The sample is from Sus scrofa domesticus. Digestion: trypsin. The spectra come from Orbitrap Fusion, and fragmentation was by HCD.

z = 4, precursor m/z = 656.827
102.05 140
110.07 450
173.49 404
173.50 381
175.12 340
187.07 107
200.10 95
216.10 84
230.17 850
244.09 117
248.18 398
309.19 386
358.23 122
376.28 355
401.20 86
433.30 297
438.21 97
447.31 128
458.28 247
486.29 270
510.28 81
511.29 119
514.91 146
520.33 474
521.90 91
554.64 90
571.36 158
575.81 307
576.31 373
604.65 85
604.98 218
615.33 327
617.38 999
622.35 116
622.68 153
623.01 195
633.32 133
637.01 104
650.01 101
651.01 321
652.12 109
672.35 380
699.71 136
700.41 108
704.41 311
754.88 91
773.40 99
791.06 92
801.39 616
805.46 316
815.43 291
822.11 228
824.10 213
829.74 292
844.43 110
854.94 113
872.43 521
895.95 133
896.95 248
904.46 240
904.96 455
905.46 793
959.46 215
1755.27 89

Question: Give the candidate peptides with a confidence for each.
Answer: [TMT6plex]-QQEGEASSQDMTAQVTSPSGK[TMT6plex], 99%

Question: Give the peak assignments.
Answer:
y4 617.38
cleaved tag 230.17
b5 801.39
b6 872.43
y3 520.33
y4^2+ 309.19
b4 672.35
y1 376.28
b3 615.33
y6 805.46
y5 704.41
y2 433.30
b2 486.29
b7 959.46
imm(E) 102.05
b1 358.23
a6 844.43
a5 773.40